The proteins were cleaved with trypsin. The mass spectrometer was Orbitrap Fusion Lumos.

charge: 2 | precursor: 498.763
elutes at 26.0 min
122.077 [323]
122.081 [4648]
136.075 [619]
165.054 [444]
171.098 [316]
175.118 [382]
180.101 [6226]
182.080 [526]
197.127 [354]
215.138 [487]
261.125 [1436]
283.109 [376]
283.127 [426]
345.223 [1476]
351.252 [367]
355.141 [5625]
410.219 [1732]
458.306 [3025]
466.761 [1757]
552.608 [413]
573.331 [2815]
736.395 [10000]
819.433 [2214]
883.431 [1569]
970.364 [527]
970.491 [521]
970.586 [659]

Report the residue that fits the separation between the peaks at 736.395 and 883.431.
Spacing 147.036 -> methionine (M) with oxidation, residue mass 147.035.

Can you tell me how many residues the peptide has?
It has 8 residues.

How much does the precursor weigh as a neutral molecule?
That works out to 995.511 Da: (m/z − 1.00728) × 2.

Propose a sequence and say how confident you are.
  IM[+15.9949]YDILGR | 0.99

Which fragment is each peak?
| m/z | ion |
|---|---|
| 175.118 | y1 |
| 345.223 | y3 |
| 458.306 | y4 |
| 573.331 | y5 |
| 736.395 | y6 |
| 883.431 | y7 |
| 261.125 | b2 |
| 819.433 | y7-CH4SO |
| 197.127 | b2-CH4SO |
| 466.761 | parent-CH4SO(2+) |
| 136.075 | Y immonium |